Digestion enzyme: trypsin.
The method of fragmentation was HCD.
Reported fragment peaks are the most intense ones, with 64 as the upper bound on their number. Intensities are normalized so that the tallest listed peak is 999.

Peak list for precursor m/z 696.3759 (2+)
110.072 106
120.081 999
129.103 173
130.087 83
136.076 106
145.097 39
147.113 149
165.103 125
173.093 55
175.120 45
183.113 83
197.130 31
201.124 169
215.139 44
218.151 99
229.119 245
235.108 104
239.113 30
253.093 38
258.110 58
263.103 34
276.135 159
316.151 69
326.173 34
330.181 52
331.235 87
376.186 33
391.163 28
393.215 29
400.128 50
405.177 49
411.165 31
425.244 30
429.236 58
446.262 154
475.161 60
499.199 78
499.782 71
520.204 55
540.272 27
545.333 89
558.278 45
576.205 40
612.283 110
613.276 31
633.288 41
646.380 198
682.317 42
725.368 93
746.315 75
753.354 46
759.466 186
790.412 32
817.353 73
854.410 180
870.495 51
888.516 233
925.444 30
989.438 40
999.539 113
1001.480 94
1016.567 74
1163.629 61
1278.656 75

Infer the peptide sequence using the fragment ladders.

Neutral precursor mass: 1390.737 Da, from m/z 696.3759 at charge 2+.

y ladder, read from the C-terminal end, beginning with water plus a proton (19.018):
y1 147.113: +128.095 = K
y2 218.151: +71.038 = A
y3 331.235: +113.084 = L/I
y4 446.262: +115.027 = D
y5 545.333: +99.071 = V
y6 646.380: +101.047 = T
y7 759.466: +113.086 = L/I
y8 888.516: +129.050 = E
y9 1016.567: +128.051 = Q
y10 1163.629: +147.062 = F
y11 1278.656: +115.027 = D
MH+ minus the last y ion: 113.09 = L/I

Starting from a proton (1.007), the b series reads from the N-terminus:
b2 229.119: +228.112 = a gap that fits D + L/I, or E + V, or M + P (order open)
b3 376.186: +147.067 = F
b5 633.288: +257.102 = a gap that fits A + W, or E + Q (order open)

For the matched peptide, IDFQELTVDLAK, the calculated mass is 1390.734 Da. The steps do not tell L from I, so the letters chosen there are not shown by the ladders.

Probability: 99%
Fragment ions: {"immonium F": 120.081, "y1-H2O": 129.103, "y1-NH3": 130.087, "y1": 147.113, "int(LT-H2O)": 197.130, "a2": 201.124, "int(LT)": 215.139, "y2": 218.151, "b2": 229.119, "int(DF-CO)": 235.108, "int(QE)": 258.110, "int(DF)": 263.103, "int(FQ)": 276.135, "int(TVD)": 316.151, "y3": 331.235, "b3": 376.186, "int(DFQ)": 391.163, "int(FQE)": 405.177, "y4-NH3": 429.236, "y4": 446.262, "y9-H2O++": 499.782, "int(DFQE)": 520.204, "y5": 545.333, "b5": 633.288, "y6": 646.380, "y7": 759.466, "y8-H2O": 870.495, "y8": 888.516, "y9-NH3": 999.539, "y9": 1016.567, "y10": 1163.629, "y11": 1278.656}